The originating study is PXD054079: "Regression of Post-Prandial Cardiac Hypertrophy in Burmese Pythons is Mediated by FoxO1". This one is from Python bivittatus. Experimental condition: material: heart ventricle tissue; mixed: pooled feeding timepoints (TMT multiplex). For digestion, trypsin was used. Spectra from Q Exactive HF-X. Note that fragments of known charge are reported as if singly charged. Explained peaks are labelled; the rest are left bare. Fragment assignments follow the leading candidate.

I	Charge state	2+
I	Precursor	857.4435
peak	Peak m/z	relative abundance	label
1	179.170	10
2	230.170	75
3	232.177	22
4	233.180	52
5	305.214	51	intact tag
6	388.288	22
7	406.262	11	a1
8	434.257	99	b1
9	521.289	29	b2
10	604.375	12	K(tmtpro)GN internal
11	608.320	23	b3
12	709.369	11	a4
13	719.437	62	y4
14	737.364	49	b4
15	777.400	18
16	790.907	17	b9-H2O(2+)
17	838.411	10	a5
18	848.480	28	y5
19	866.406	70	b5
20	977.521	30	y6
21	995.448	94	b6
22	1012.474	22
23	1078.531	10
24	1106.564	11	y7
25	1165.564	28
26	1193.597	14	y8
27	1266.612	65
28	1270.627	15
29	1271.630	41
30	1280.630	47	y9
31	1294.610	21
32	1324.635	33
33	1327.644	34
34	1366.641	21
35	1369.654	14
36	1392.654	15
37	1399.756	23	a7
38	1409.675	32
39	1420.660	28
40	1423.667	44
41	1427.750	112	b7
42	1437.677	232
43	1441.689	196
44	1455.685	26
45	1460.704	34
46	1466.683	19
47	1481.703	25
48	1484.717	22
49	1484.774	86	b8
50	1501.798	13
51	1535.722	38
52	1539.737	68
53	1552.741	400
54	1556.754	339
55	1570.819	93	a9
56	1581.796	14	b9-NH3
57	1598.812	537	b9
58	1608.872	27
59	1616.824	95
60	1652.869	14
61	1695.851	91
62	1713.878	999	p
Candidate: (tmtpro)-ESSEEEK(tmtpro)GNP
Estimated probability: 0.99
Cleavages seen: 9 of 9 | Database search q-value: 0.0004 | Source protein: Hsp90 co-chaperone Cdc37 (CDC37, A0A9F2QZ59) | Residues: 370-379